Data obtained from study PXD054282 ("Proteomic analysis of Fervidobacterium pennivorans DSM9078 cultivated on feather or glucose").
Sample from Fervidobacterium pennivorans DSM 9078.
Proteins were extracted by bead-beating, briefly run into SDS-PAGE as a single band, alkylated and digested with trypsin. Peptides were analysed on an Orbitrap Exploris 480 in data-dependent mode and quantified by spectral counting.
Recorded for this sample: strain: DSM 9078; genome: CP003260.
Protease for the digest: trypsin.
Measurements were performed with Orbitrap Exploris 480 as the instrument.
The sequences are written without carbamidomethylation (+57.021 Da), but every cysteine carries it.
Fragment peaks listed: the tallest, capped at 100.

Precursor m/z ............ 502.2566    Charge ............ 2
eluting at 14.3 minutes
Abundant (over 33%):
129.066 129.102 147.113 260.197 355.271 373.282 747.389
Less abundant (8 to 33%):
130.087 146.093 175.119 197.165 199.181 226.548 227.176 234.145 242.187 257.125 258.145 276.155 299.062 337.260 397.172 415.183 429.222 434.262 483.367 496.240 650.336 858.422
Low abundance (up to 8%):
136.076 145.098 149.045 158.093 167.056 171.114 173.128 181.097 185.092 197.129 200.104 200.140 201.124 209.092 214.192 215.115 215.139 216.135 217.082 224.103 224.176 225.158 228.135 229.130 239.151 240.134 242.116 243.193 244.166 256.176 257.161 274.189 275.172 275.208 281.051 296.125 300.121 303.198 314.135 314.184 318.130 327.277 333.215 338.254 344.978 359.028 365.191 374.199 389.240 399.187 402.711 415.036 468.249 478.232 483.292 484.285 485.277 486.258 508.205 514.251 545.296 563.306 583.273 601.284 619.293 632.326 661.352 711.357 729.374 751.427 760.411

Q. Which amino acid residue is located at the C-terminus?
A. Lysine, K.

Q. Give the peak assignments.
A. y1 +K 147.113, y2 +S 234.145, y3 +V 333.215, y4 +T 434.262, y5 +E 563.306, y6 +S 650.336, y7 +P 747.389, y7²⁺ 374.199, b2 +GA 129.066, b3 +Q 257.125, y1-H2O 129.102, y1-NH3 130.087, y2-H2O 216.135, y5-H2O 545.296, y6-H2O 632.326, y7-H2O 729.374, y7-H2O²⁺ 365.191, y8-NH3 858.422, y8-H2O²⁺ 429.222, a3 229.130, internal-PSE-H2O 296.125, internal-SET-H2O 300.121, internal-PSE 314.135, internal-SET 318.130, internal-PSET 415.183, internal-PSETV 514.251, internal-PSETVS 601.284

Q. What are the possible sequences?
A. GAQPSETVSK
Match confidence: 99%